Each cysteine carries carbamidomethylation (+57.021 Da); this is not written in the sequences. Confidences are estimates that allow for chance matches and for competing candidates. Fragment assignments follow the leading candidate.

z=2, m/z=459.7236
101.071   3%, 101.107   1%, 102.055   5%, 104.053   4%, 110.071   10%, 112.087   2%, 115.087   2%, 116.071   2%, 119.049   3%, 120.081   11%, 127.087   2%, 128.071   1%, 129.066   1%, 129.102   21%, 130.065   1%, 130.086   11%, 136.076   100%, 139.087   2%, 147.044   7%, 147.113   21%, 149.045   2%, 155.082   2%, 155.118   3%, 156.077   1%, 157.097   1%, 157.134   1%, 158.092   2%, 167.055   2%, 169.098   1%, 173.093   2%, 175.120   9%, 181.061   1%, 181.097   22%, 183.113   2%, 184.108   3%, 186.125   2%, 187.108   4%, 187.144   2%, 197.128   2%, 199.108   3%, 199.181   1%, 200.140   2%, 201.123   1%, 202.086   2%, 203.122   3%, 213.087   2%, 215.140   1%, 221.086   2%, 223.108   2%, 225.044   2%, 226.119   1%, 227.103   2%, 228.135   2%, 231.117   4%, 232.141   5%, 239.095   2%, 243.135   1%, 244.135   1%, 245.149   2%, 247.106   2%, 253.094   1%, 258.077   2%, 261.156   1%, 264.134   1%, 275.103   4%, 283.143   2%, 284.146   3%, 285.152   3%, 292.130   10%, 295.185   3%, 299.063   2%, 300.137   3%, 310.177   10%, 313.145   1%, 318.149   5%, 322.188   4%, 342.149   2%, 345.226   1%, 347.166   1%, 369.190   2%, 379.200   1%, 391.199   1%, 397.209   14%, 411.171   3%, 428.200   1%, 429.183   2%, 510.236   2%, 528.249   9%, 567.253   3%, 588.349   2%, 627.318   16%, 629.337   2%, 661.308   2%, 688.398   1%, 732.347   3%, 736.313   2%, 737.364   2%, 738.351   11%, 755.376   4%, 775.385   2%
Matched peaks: 147.11 y(1) +K, 310.18 y(2) +Y, 397.21 y(3) +S, 528.25 y(4) +M, 627.32 y(5) +V, 755.38 y(6) +Q, 292.13 b(2) +YQ, 391.20 b(3) +V, 129.10 y(1)-18, 130.09 y(1)-17, 379.20 y(3)-18, 510.24 y(4)-18, 737.36 y(6)-18, 738.35 y(6)-17, 369.19 y(6)-18^2, 275.10 b(2)-17, 264.13 a(2), 200.14 int(QV-28), 203.12 int(VM-28), 228.14 int(QV), 231.12 int(VM), 300.14 int(VMS-18), 318.15 int(VMS), 101.07 immonium Q, 101.11 immonium K, 104.05 immonium M, 136.08 immonium Y
First choice: YQVMSYK
Conf.: confident
Lower-ranked matches: none found
Modified residues: none | Chemical formula: C42H63N9O12S | Monoisotopic mass: 917.4317 Da | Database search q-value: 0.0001 | Protein match: Alpha-amylase (A0A8R2DKI0) | Protein's organism: Bombyx mori | Order taken from the database: none

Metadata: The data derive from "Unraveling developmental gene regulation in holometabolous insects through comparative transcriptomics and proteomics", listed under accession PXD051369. This sample is of Bombyx mori origin. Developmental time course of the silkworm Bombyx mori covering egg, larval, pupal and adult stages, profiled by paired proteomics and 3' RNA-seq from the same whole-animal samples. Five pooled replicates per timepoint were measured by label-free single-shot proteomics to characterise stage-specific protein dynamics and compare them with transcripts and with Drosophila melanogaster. Experimental condition: material: whole animal; time: egg, freshly laid (white); stage: egg. The peptides result from digestion with trypsin. MS/MS on Orbitrap Exploris 480, fragmentation by HCD.